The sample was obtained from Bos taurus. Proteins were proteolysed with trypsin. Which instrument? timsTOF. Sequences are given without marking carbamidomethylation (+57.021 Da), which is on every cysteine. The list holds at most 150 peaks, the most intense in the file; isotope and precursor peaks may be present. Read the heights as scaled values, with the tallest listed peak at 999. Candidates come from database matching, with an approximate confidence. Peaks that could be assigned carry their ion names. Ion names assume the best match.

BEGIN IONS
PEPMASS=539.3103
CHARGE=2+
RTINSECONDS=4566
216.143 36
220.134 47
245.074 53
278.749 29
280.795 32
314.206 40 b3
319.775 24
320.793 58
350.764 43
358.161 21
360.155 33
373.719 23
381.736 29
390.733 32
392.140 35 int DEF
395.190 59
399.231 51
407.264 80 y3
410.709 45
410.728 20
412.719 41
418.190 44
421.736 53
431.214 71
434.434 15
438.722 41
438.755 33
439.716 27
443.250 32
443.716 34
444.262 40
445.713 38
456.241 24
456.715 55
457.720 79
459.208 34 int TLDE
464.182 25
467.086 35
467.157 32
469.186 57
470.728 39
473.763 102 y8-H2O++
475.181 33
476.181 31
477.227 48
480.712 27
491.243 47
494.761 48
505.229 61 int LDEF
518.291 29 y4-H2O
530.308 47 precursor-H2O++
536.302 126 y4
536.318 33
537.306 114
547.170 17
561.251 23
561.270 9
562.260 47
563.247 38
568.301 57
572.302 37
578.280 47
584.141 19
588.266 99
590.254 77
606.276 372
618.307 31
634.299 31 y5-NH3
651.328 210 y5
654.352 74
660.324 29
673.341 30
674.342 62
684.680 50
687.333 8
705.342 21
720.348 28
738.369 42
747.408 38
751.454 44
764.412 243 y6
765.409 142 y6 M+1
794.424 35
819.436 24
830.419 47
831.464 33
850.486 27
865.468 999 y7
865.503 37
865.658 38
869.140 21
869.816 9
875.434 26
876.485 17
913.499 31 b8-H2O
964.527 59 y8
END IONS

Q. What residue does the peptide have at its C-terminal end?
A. K (lysine).

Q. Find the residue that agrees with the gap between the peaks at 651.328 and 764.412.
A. The two peaks differ by 113.084; this matches leucine or isoleucine (L/I), residue mass 113.084.

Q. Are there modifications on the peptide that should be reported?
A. No reportable modification.

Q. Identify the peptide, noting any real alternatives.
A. {"LVTLDEFLK": "confident, 99%"}

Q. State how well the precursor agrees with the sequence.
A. From the calculated m/z, 539.3132, an error of -5.3 ppm follows.